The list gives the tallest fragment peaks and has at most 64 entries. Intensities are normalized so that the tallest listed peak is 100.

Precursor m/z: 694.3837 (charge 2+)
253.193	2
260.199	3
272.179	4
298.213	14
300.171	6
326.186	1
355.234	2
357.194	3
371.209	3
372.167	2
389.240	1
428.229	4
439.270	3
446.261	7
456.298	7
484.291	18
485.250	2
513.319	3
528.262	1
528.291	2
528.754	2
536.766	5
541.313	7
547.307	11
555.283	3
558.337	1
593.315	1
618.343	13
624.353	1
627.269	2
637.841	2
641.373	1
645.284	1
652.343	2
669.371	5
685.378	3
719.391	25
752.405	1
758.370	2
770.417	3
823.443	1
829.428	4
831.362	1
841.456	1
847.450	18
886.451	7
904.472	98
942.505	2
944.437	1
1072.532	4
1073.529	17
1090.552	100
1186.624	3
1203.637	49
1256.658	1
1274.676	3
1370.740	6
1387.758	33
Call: LAIWGQTATGELK
Estimated confidence: 0.99
Could also be: n/a
Monoisotopic mass: 1386.7507 Da
Error: +1.5 ppm
Explained intensity: 90%
Bond coverage: 11 of 12
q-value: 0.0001
Source protein: TonB-dependent receptor (CCNA_01859, A0A0H3C8C8)
Location: 501-513
Organism: Caulobacter vibrioides
Peaks accounted for: 260.199 y2, 298.213 b3, 300.171 internal IW, 357.194 internal IWG, 371.209 internal AIW, 372.167 internal WGQ, 389.240 y3, 428.229 internal AIWG, 446.261 y4, 456.298 a4, 484.291 b4, 485.250 internal IWGQ, 513.319 a5, 541.313 b5, 547.307 y5, 593.315 y11-H2O++, 618.343 y6, 637.841 y12++, 641.373 a6, 652.343 b6-NH3, 669.371 b6, 685.378 prec-H2O++, 719.391 y7, 752.405 b7-H2O, 770.417 b7, 823.443 b8-H2O, 841.456 b8, 847.450 y8, 904.472 y9, 942.505 b9, 1072.532 y10-H2O, 1073.529 y10-NH3, 1090.552 y10, 1186.624 y11-NH3, 1203.637 y11, 1256.658 y12-H2O, 1274.676 y12, 1387.758 prec

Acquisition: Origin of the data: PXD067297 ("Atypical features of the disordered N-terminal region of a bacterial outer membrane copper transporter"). Sample: Caulobacter vibrioides NA1000. Sample conditions: strain: NA1000; medium: PYE. Digestion was done with trypsin. Mass spectrometer: timsTOF Pro.